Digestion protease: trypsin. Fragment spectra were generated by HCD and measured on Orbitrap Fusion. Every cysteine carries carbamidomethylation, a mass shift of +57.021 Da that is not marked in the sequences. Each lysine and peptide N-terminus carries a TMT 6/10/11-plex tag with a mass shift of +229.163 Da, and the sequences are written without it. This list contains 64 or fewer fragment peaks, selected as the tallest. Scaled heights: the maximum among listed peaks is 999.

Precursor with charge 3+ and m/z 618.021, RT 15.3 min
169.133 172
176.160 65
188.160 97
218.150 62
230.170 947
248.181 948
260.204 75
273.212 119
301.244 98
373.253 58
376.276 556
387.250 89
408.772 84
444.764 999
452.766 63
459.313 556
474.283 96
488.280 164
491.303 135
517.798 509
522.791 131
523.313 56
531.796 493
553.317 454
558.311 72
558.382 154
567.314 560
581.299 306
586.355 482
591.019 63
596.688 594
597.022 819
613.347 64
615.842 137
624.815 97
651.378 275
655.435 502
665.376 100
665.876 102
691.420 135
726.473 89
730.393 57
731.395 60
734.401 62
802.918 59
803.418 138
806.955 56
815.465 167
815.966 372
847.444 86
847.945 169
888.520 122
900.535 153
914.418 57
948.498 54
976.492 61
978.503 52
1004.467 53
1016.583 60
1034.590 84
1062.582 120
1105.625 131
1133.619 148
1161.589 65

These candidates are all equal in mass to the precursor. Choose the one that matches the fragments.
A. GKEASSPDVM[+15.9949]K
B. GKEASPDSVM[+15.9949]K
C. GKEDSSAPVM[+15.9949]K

Answer: C, GKEDSSAPVM[+15.9949]K.

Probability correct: 0.99
Peak assignments: 230.170 -> whole tag, 376.276 -> y1, 387.250 -> b3++, 444.764 -> b4++, 459.313 -> y2-CH4SO, 488.280 -> b5++, 522.791 -> b6-H2O++, 523.313 -> y2, 531.796 -> b6++, 558.311 -> b7-H2O++, 558.382 -> y3-CH4SO, 567.314 -> b7++, 596.688 -> p-CH4SO+++, 597.022 -> p-CH4SO+++ isotope, 615.842 -> b8++, 655.435 -> y4-CH4SO, 665.376 -> b9++, 665.876 -> b9++ isotope, 726.473 -> y5-CH4SO, 888.520 -> b4, 900.535 -> y7-CH4SO, 1034.590 -> a6, 1062.582 -> b6, 1105.625 -> a7, 1133.619 -> b7